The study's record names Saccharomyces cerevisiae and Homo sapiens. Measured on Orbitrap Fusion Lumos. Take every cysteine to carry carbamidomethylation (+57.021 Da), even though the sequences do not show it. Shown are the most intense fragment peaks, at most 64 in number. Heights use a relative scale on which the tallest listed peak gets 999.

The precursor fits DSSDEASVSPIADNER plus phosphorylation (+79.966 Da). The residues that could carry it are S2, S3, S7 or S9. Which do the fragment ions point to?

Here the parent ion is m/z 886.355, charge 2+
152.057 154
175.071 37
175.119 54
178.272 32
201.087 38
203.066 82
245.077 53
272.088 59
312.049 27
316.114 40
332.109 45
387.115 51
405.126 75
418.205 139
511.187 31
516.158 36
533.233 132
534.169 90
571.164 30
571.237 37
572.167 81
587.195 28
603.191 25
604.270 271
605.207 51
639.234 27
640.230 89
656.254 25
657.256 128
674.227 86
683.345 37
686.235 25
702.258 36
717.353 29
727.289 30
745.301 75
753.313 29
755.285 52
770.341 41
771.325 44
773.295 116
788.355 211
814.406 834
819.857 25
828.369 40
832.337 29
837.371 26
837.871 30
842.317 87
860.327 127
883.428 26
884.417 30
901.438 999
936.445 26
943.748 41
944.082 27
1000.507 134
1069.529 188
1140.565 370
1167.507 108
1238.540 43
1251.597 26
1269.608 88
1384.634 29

The fragment evidence, y8 at 901.438 and y9 at 1000.507, agrees with S7 but not with S9. The ions b4 at 405.126, b5 at 534.169 and y10 at 1167.507 fit S7 and not S3. For b2 at 203.066, b5 at 534.169 and y10 at 1167.507, S7 gives a match and placement on S2 gives none. The site is S7, and the peptide is written DSSDEAS[Phospho]VSPIADNER.

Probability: 99%
Peak assignments:
175.071,a2
175.119,y1
201.087,internal EA
203.066,b2
245.077,internal DE
272.088,b3-H2O
316.114,internal DEA
332.109,internal SDE
387.115,b4-H2O
405.126,b4
418.205,y3
516.158,b5-H2O
533.233,y4
534.169,b5
587.195,b6-H2O
604.270,y5
605.207,b6
674.227,b7-H3PO4
717.353,y6
773.295,b8-H3PO4
814.406,y7
837.371,p-H3PO4 2+
837.871,p-H3PO4 2+ iso1
860.327,b9-H3PO4
883.428,y8-H2O
884.417,y8-NH3
901.438,y8
1000.507,y9
1069.529,y10-H3PO4
1140.565,y11-H3PO4
1167.507,y10
1238.540,y11
1269.608,y12-H3PO4
1384.634,y13-H3PO4